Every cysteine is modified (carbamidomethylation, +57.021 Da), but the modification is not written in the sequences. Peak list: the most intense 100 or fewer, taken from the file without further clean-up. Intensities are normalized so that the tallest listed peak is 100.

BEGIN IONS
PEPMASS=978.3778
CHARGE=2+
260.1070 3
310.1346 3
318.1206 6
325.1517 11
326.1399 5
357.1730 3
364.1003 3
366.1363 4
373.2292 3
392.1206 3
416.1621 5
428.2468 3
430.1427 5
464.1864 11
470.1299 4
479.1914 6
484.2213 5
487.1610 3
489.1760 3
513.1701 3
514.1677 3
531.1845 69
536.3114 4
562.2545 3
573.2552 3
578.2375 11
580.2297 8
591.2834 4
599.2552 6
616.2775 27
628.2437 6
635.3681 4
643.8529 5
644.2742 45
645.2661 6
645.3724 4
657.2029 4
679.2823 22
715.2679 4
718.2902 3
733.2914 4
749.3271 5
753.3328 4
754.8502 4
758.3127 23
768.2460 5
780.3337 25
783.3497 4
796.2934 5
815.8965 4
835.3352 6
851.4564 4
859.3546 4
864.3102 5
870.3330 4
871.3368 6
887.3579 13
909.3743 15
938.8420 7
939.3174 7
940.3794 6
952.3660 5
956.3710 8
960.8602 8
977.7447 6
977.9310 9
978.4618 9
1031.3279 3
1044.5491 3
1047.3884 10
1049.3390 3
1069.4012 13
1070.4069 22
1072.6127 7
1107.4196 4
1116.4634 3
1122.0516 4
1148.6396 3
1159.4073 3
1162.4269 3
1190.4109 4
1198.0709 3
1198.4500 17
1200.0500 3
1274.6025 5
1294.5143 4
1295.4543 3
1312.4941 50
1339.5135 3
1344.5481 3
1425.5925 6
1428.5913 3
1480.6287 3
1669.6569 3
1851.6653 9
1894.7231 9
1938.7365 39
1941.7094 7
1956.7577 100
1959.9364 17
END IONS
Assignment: (+26)-TCQDINECETTNECR
Match confidence: 0.90
Calculated mass: 1954.7455 Da
Matched intensity: 43%
Source protein: EGF-containing fibulin-like extracellular matrix protein 1 (EFEMP1, Q12805)
Position in protein: 331-345
Observed mass: 1954.741 Da
Assignments: a2 = 260.11, y2-NH3 = 318.12, b3 = 416.16, y3 = 464.19, b4-H2O = 513.17, b4-NH3 = 514.17, b4 = 531.18, y4 = 578.24, a5 = 616.28, b5 = 644.27, y5 = 679.28, b6 = 758.31, y6 = 780.33, b7-NH3 = 870.33, b7 = 887.36, y7 = 909.37, b8 = 1047.39, y8 = 1069.40, b9-NH3 = 1159.41, y9 = 1198.45, y10-NH3 = 1295.45, y10 = 1312.49, y11 = 1425.59

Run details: Organism: Homo sapiens. Enzyme: trypsin. The experiment used timsTOF Pro as its mass spectrometer. Peaks come from MaxQuant's processed lists, in which most multiply charged fragments are given as 1+.